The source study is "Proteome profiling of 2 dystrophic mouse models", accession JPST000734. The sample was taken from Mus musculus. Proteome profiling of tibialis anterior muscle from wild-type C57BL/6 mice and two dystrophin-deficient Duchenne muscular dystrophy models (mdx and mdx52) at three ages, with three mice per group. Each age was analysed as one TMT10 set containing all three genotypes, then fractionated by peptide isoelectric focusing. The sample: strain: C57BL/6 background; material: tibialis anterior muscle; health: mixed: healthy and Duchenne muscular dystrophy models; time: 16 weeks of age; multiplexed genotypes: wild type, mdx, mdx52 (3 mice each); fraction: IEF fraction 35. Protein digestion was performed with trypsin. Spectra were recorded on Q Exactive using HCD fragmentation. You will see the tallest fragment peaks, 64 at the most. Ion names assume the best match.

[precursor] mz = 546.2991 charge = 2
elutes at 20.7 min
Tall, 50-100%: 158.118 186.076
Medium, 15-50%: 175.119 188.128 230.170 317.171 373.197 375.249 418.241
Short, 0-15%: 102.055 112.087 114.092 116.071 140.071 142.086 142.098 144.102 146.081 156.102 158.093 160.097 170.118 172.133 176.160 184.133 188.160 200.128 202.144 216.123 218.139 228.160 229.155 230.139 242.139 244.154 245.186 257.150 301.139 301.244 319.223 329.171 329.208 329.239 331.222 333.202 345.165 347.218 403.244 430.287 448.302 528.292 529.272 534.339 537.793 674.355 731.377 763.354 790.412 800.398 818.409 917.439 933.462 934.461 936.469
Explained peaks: 175.119 y(1) +R | 418.241 y(4) +GSV | 763.354 y(7) +TDE | 329.239 b(1) +(+229.16)-V | 430.287 b(2) +T | 674.355 b(4) +DE | 731.377 b(5) +G | 818.409 b(6) +S | 158.093 y(1)-NH3 | 529.272 y(5)-H2O | 800.398 b(6)-H2O | 301.244 a(1) | 790.412 a(6) | 102.055 E immonium | 112.087 R-NH3 immonium | 230.170 tag ion
Top candidate: (+229.16)-VTDEGSVR
Confidence: near certain
Not ruled out: none found
PTMs: a TMT 6/10/11-plex tag on the N-terminus
Chemical formula: C42[13C]4H79N12[15N]O17
Theoretical neutral mass: 1090.5821 Da
Intensity explained: 22%
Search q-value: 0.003